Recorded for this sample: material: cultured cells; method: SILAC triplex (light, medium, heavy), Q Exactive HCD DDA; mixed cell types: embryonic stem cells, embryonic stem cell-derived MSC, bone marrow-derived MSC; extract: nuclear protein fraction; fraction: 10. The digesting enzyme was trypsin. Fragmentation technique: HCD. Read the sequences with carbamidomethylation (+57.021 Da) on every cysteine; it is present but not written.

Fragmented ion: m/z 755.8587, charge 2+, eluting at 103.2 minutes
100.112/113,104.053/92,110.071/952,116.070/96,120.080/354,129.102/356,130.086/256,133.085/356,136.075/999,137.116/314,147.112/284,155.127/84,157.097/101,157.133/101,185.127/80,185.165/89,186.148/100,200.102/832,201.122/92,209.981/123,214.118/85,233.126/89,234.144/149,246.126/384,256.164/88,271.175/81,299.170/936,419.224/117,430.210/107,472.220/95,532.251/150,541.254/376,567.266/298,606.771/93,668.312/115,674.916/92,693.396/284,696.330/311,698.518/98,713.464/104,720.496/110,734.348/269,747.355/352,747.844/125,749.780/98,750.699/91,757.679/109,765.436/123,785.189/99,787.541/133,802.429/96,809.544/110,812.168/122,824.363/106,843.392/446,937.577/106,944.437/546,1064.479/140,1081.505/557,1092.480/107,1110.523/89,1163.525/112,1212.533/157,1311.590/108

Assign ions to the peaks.
mz,ion
104.053,Imm-M
110.071,Imm-H
120.080,Imm-F
129.102,y1-H2O
130.086,y1-NH3
136.075,Imm-Y
147.112,y1
200.102,b2
234.144,y2
271.175,a3
299.170,b3
419.224,y4
430.210,b4
532.251,y10-H2O^2+
541.254,y10^2+
567.266,b5
606.771,y11^2+
668.312,b6
696.330,y7
747.355,parent-NH3^2+
843.392,y8
944.437,y9
1064.479,y10-NH3
1081.505,y10
1092.480,b10
1163.525,b11
1212.533,y11
1311.590,y12

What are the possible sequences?
[Carbamyl]-GVVMHTFGGYANSK
Match probability: 99%